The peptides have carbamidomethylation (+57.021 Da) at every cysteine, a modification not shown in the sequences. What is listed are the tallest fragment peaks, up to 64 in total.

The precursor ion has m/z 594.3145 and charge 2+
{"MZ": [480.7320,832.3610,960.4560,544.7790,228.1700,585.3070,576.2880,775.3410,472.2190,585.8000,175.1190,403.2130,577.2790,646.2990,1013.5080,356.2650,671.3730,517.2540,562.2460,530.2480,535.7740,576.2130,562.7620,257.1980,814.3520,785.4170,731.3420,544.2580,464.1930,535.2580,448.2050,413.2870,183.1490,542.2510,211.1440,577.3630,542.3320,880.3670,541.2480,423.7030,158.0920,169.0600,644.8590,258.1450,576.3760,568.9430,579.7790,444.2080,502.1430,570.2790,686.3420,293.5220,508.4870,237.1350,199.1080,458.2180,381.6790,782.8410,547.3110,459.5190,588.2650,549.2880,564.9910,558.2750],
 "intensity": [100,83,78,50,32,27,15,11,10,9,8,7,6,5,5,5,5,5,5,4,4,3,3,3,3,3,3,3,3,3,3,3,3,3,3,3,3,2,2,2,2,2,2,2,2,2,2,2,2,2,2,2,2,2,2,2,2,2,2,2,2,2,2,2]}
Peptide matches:
1. VKKGEENPMR [99%]
Modifications: none | Theoretical neutral mass: 1186.6128 Da | Explained intensity: 81% | Backbone bonds with an ion: 8 of 9
Assignments: 480.7320 = y8^2+ | 832.3610 = y7 | 960.4560 = y8 | 544.7790 = y9^2+ | 228.1700 = b2 | 585.3070 = parent-18^2+ | 775.3410 = y6 | 472.2190 = y8-17^2+ | 585.8000 = parent-17^2+ | 175.1190 = y1 | 403.2130 = y3 | 646.2990 = y5 | 1013.5080 = b9 | 356.2650 = b3 | 671.3730 = b6 | 517.2540 = y4 | 535.7740 = y9-18^2+ | 257.1980 = internal KK | 814.3520 = y7-18 | 785.4170 = b7 | 413.2870 = b4 | 211.1440 = b2-17 | 542.3320 = b5 | 158.0920 = y1-17 | 444.2080 = internal KGEE

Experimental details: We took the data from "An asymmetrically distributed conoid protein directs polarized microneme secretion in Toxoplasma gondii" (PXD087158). Source organism: Toxoplasma gondii ME49. Biotinylated proteins enriched on streptavidin magnetic beads, separated by SDS-PAGE, in-gel reduced, alkylated and trypsin-digested; peptides analysed by LC-MS/MS on Orbitrap Astral and Orbitrap Eclipse. Sample conditions: extract: streptavidin enrichment of biotinylated proteins, in-gel tryptic digest. Digestion protease: trypsin.